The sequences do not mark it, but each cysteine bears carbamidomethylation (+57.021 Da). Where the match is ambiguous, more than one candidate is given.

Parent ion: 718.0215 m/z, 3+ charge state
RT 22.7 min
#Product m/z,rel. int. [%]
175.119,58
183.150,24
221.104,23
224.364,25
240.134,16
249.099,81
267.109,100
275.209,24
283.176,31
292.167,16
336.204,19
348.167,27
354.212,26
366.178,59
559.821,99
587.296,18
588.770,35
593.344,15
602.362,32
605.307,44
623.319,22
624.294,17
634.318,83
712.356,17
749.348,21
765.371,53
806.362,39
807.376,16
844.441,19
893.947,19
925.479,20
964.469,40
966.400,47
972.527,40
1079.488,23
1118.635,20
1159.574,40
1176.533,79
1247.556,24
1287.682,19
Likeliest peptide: EHVKEPGKAPLCGN(+0.98)SVGTDR
Est. probability: 99%
Modified residues: deamidation on N14
Chemical formula: C89H146N28O32S
Precursor error: +2.2 ppm
Intensity explained: 63%
From protein: Oligoribonuclease (orn, A0ABY6I8E4)
Protein's organism: Streptomyces peucetius
Measured neutral mass: 2151.043 Da
Order not shown by the fragments: E1-H2, K4-E5, P6-K8, S15-D19
Fragment annotation:
  175.119 y1
  249.099 b2-18
  267.109 b2
  283.176 internal PGK
  348.167 b3-18
  354.212 internal PGKA
  366.178 b3
  588.770 y11^2
  605.307 b5-18
  623.319 b5
  624.294 y12^2
  634.318 y6
  712.356 prec-17^3
  749.348 y7
  765.371 y15^2
  806.362 y8
  893.947 y17^2
  966.400 y9
  1079.488 y10
  1176.533 y11
  1247.556 y12

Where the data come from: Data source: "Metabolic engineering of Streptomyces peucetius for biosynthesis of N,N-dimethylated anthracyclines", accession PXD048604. Source species: Streptomyces peucetius subsp. caesius. The proteins had been digested by trypsin. Instrument = Q Exactive HF; fragmentation = HCD.